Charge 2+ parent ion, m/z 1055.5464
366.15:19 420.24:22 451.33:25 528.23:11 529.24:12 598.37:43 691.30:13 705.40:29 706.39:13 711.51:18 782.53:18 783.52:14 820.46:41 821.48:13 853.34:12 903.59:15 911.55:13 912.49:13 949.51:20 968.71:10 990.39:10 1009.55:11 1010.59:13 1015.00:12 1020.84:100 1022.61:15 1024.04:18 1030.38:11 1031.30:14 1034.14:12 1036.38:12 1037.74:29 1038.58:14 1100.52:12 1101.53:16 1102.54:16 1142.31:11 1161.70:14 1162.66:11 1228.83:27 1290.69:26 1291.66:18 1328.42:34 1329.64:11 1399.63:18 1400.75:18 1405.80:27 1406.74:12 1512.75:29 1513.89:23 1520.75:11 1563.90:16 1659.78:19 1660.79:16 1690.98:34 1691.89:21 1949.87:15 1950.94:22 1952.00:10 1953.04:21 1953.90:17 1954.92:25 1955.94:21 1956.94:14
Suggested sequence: [+304.2071]-DGIDDESYEAIFK[+304.2071]
Confidence: confident, 99%
Bonds covered: 11 of 12; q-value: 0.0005; Source protein: Histone deacetylase 1 (HDAC1, Q13547); Location: 230-242; Taxon: Homo sapiens; Observed mass: 2109.078 Da
Fragment assignments: 451.33 y1+; 598.37 y2+; 711.51 y3+; 782.53 y4+; 911.55 y5+; 1161.70 y7+; 1290.69 y8+; 1405.80 y9+; 1520.75 y10+; 1690.98 y12+; 420.24 b1+; 705.40 b4+; 820.46 b5+; 949.51 b6+; 1036.38 b7+; 1328.42 b9+; 1399.63 b10+; 1512.75 b11+; 1659.78 b12+; 706.39 b4+ iso1; 821.48 b5+ iso1; 1162.66 y7+ iso1; 1291.66 y8+ iso1; 1400.75 b10+ iso1; 1406.74 y9+ iso1; 1513.89 b11+ iso1; 1660.79 b12+ iso1; 1691.89 y12+ iso1

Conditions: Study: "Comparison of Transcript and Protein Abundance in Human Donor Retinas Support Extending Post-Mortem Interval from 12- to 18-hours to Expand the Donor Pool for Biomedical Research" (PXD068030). Taxon: Homo sapiens. Conditions of this sample: material: retina (macular punch inferior to fovea); mixed in multiplex: post-mortem interval 12 h and 18 h, 7 donors; fraction: high pH fraction 21% acetonitrile. Enzyme used for proteolysis: trypsin. Fragmentation by CID; spectra measured on Orbitrap Eclipse. Fragment masses are of low resolution, good to about 0.5 m/z.